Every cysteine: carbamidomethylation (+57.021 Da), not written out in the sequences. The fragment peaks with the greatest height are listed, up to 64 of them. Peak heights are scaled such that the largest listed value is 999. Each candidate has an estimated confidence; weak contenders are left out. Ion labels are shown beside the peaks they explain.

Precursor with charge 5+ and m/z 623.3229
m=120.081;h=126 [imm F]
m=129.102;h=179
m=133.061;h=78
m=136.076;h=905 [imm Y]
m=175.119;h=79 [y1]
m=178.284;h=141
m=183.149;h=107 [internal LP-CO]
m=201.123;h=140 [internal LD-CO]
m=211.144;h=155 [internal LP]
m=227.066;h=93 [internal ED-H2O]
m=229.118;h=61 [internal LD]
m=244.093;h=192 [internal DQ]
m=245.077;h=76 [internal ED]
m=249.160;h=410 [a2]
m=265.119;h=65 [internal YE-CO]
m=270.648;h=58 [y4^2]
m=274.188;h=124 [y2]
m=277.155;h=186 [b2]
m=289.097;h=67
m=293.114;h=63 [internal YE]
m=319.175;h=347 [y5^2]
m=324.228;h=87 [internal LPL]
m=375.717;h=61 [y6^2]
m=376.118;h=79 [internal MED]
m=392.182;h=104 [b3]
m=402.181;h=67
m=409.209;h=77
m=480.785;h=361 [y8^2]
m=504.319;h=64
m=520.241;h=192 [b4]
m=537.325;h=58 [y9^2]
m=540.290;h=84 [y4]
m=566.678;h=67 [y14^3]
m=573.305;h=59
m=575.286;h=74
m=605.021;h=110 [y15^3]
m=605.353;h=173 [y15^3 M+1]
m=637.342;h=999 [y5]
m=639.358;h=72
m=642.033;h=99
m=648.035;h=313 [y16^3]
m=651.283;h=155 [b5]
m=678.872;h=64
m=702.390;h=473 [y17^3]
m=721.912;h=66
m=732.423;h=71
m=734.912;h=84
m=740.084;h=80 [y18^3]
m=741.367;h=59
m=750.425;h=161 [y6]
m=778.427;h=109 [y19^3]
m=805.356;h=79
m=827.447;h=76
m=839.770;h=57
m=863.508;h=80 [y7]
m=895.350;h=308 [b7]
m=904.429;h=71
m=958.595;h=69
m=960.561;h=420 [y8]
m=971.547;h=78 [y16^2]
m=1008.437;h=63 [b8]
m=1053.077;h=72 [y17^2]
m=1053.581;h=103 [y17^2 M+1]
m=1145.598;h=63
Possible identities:
  YLDQMEDLYEDFHIVKLPLLPHEVR - confident, 99%
Matched intensity: 82%
Source protein: ATPase GET3 (Get3, O54984)
Residues: 302-326

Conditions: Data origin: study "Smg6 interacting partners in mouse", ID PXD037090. The origin of the sample is Mus musculus. Adult mouse testis lysate in nondenaturing buffer; IP with anti-SMG6, anti-SMG7 or rabbit IgG on Dynabeads Protein G; washed; nanoLC (C18, 30 min gradient) Orbitrap MS with HCD data-dependent acquisition. Sample conditions: material: chromatoid body from testis; genotype: Smg6 germ-cell conditional knockout (Ngn3-Cre); extract: DDX4 immunoprecipitation (chromatoid body isolation). The protease here was trypsin. The fragmentation method was HCD, and the measurements were made on LTQ Orbitrap Elite.